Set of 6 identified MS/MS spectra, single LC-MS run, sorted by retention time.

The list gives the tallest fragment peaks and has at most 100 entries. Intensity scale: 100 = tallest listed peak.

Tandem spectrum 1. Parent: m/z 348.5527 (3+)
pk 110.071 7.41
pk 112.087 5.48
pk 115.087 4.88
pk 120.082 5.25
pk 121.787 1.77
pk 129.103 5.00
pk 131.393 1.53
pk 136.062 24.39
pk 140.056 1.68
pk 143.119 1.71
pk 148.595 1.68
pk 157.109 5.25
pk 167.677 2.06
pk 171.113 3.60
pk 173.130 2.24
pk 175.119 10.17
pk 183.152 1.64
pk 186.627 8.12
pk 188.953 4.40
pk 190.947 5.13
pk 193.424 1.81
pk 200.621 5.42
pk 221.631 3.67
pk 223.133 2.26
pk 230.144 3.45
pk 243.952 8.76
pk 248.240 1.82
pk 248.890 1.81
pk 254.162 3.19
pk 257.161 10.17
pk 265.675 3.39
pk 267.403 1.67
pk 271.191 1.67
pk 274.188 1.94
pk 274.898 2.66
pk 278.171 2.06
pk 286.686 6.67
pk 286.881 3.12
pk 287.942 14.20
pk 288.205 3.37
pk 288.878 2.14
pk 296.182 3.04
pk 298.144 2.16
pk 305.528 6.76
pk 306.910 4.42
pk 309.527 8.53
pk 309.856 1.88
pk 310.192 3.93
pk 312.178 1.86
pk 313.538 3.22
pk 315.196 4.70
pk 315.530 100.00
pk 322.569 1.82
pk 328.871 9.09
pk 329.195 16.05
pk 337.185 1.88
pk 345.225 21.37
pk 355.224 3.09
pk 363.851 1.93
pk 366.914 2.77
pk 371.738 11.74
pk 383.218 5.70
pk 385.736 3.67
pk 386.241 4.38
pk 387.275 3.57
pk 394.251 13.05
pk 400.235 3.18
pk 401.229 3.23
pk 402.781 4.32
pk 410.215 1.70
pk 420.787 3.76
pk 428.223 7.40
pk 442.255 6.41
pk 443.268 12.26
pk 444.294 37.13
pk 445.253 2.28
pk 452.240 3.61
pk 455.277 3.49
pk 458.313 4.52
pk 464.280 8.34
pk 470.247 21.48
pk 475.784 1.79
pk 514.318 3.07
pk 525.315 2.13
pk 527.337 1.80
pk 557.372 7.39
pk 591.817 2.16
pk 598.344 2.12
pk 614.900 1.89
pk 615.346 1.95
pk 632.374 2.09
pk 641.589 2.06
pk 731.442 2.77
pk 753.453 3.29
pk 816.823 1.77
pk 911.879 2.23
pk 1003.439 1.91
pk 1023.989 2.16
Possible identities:
1. RRSSIGLRV, probability 99%
Annotation:
112.09,Imm-R-NH3
148.60,b2-NH3(2+)
157.11,b2(2+)
257.16,y2-NH3
274.19,y2
296.18,b2-NH3
329.20,b6(2+)
383.22,b3-NH3
385.74,b7(2+)
387.28,y3
444.29,y4
455.28,b8-NH3(2+)
470.25,b4-NH3
557.37,y5
731.44,y7

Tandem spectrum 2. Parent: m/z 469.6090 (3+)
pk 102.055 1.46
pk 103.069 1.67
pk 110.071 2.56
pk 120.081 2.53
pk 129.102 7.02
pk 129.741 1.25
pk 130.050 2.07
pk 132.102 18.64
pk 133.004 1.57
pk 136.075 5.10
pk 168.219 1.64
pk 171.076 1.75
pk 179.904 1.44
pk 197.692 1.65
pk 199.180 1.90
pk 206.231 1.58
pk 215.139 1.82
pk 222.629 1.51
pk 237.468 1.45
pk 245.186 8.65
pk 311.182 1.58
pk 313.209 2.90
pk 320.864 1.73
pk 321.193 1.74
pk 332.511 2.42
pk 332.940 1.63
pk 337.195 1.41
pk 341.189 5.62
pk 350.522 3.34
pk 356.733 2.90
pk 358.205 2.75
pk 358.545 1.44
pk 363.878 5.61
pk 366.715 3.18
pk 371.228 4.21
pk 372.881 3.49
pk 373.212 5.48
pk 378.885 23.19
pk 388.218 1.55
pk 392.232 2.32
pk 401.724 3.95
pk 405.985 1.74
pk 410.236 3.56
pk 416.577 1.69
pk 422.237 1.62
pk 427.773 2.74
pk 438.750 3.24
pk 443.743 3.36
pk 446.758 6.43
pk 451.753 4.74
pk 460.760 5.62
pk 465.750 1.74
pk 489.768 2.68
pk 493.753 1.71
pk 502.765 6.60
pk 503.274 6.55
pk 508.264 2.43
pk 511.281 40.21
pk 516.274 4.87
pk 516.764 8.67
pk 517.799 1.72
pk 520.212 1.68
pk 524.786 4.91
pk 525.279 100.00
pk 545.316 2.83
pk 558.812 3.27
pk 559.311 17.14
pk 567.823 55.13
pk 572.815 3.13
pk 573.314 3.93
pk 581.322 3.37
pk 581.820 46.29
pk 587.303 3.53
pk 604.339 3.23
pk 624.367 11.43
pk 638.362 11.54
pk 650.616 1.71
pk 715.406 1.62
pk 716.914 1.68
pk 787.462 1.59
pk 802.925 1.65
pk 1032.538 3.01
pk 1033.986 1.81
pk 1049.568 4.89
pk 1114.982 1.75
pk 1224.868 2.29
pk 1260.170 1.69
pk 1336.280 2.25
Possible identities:
1. RRYQKSTELLI, probability 99%
Annotation:
102.06,Imm-E
132.10,y1
136.08,Imm-Y
245.19,y2
313.21,b2
358.21,b5-NH3(2+)
366.72,b5(2+)
401.72,b6-NH3(2+)
410.24,b6(2+)
451.75,b7-H2O(2+)
460.76,b7(2+)
516.27,b8-H2O(2+)
516.76,b8-NH3(2+)
525.28,b8(2+)
572.82,b9-H2O(2+)
573.31,b9-NH3(2+)
581.82,b9(2+)
587.30,b4-NH3
604.34,b4
638.36,b10(2+)
715.41,b5-NH3
1032.54,b8-NH3
1049.57,b8

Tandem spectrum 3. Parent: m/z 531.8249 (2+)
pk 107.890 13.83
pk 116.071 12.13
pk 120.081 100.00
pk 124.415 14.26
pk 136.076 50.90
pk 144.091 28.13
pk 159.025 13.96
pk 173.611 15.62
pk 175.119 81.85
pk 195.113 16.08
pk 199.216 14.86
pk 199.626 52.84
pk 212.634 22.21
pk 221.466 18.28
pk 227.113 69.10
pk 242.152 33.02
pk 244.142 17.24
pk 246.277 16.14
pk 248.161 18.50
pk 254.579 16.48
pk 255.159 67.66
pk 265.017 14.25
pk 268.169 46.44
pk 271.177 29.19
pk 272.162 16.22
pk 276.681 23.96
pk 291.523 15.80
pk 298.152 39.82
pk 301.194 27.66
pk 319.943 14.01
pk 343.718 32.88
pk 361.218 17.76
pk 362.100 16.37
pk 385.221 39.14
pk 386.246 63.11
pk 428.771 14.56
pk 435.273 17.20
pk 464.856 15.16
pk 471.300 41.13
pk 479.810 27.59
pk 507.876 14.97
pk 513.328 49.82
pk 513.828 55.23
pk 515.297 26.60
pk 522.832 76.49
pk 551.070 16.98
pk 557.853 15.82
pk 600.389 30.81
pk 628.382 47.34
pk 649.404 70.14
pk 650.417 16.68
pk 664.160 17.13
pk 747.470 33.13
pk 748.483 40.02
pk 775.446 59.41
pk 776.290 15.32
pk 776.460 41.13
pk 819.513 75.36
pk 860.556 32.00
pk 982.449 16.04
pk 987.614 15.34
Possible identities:
1. SRAVTIFIR, probability 99%
Annotation:
120.08,Imm-F
175.12,y1
227.11,b2-NH3
244.14,b2
271.18,y2-NH3
272.16,int AVT
298.15,b3-NH3
435.27,y3
515.30,b5
600.39,a6
628.38,b6
649.40,y5
748.48,y6
775.45,b7
819.51,y7

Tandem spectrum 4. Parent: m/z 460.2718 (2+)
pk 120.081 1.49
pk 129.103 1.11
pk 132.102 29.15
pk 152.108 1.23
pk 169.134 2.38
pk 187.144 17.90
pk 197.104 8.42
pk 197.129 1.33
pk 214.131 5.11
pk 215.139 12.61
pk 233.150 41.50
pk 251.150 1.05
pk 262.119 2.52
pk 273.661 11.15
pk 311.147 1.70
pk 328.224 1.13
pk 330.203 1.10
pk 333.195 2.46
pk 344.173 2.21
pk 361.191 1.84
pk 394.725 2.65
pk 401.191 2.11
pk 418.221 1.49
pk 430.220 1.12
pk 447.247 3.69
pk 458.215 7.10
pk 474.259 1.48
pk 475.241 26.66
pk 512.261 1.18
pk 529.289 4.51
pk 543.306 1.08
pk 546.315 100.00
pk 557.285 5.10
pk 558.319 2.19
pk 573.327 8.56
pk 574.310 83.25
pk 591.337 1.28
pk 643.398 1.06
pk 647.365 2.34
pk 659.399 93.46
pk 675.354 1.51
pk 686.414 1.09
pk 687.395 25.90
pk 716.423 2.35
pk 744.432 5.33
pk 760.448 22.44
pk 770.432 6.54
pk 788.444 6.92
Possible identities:
1. GRFGGVITI, probability 99%
Annotation:
120.08,Imm-F
132.10,y1
197.10,b2-NH3
214.13,b2
215.14,y2-H2O
233.15,y2
262.12,int FGG
328.22,y3-H2O
344.17,b3-NH3
394.73,b8(2+)
401.19,b4-NH3
418.22,b4
447.25,a5
458.22,b5-NH3
475.24,b5
546.32,a6
557.29,b6-NH3
574.31,b6
659.40,a7
687.40,b7
760.45,a8
770.43,b8-H2O
788.44,b8

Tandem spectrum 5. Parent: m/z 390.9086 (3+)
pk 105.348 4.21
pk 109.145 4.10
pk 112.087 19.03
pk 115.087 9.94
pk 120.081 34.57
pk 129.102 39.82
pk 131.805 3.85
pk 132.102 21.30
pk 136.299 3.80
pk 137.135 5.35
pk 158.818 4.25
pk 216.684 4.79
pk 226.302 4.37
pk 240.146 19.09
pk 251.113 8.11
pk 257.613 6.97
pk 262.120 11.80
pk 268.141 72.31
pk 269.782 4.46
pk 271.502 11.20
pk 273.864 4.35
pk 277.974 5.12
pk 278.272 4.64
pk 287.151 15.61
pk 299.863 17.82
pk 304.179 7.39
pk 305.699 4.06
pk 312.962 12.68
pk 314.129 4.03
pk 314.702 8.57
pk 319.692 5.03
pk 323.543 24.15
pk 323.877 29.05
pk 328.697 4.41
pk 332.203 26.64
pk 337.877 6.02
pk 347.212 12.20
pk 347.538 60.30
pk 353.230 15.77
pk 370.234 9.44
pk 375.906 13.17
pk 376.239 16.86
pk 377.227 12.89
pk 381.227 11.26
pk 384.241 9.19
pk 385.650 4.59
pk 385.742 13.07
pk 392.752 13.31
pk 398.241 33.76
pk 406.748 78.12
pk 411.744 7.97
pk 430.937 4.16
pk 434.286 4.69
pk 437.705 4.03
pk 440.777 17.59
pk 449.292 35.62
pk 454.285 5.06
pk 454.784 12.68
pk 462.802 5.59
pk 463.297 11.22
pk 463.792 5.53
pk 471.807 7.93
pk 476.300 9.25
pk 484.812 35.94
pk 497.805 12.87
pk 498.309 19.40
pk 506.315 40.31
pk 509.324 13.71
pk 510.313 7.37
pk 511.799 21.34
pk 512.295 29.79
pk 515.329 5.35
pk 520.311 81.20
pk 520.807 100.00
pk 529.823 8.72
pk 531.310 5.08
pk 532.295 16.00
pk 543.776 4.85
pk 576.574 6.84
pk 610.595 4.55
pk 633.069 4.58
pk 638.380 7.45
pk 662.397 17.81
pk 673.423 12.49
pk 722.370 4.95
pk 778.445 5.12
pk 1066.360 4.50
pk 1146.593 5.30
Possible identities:
1. [-17.0265]-QRLKFRLNL, probability 99%
Annotation:
112.09,Imm-R-NH3
120.08,Imm-F
132.10,y1
240.15,a2
251.11,b2-NH3
268.14,b2
319.69,b5-H2O(2+)
328.70,b5(2+)
353.23,a3
381.23,b3
406.75,b6(2+)
454.29,b7-H2O(2+)
509.32,b4
511.80,b8-NH3(2+)
515.33,y4
520.31,b8(2+)
638.38,b5-H2O
662.40,y5

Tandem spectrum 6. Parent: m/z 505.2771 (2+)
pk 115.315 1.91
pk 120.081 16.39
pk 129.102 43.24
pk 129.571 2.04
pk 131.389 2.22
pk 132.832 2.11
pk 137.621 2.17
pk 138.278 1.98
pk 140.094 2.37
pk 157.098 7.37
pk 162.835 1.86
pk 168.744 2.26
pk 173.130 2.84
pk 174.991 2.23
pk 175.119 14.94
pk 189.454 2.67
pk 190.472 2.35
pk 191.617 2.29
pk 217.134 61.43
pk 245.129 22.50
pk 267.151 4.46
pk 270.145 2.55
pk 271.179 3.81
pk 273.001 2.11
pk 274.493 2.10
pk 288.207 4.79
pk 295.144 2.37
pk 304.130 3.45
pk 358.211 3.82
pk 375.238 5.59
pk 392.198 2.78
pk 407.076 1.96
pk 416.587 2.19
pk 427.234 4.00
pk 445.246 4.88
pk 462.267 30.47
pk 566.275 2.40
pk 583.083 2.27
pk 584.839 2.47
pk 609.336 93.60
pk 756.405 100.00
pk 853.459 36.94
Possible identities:
1. GVPFFSSLR, probability 99%
Annotation:
120.08,Imm-F
129.10,a2
157.10,b2
175.12,y1
217.13,int PF-CO
245.13,int PF
267.15,int FF-CO
271.18,y2-NH3
288.21,y2
295.14,int FF
358.21,y3-NH3
375.24,y3
392.20,int PFF
427.23,y7(2+)
445.25,y4-NH3
462.27,y4
609.34,y5
756.41,y6
853.46,y7

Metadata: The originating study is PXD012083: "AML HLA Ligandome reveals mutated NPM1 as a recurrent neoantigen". Species of origin: Homo sapiens. Sample details: material: peripheral blood mononuclear cells; clinical group: acute myeloid leukemia; extract: HLA-bound peptides (immunoprecipitation). Enzyme field: none; sample not digested. MS/MS fragmentation: HCD.